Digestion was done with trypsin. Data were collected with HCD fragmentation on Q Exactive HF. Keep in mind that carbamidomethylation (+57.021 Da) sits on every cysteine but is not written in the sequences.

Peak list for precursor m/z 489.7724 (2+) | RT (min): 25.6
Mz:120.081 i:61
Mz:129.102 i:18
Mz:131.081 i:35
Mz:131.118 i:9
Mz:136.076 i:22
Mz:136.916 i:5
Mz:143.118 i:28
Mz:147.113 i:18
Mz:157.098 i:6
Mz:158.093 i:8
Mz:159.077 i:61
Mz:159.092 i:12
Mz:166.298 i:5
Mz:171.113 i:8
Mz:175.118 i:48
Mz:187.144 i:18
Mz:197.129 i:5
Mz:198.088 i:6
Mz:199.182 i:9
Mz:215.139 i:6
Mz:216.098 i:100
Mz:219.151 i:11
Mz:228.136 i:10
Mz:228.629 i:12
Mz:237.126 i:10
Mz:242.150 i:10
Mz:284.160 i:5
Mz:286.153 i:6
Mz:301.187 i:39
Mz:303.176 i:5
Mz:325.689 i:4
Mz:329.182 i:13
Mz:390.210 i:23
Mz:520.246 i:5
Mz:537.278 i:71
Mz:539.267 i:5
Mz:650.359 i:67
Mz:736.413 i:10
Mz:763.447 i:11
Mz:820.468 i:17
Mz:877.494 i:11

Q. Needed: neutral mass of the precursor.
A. By the relation M = (m/z − 1.00728) × 2, M is 977.530 Da.

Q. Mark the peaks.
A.
175.118,y_1 +R
303.176,y_2 +Q
390.210,y_3 +S
537.278,y_4 +F
650.359,y_5 +I
325.689,y_5^2
763.447,y_6 +L
820.468,y_7 +G
877.494,y_8 +G
159.077,b_2 +TG
216.098,b_3 +G
329.182,b_4 +L
158.093,y_1-NH3
286.153,y_2-NH3
520.246,y_4-NH3
198.088,b_3-H2O
131.081,a_2
301.187,a_4
143.118,internal GL-CO
171.113,internal GL
228.136,internal GGL
120.081,Imm-F

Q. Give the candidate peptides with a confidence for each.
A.
1. TGGLIFSQR - 99%

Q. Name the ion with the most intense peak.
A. At m/z 216.098: b_3, corresponding to the first 3 residues (TGG), charge 1+.

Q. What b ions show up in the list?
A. b2, b3 and b4.

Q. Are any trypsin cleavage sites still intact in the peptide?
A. Missed cleavages: none.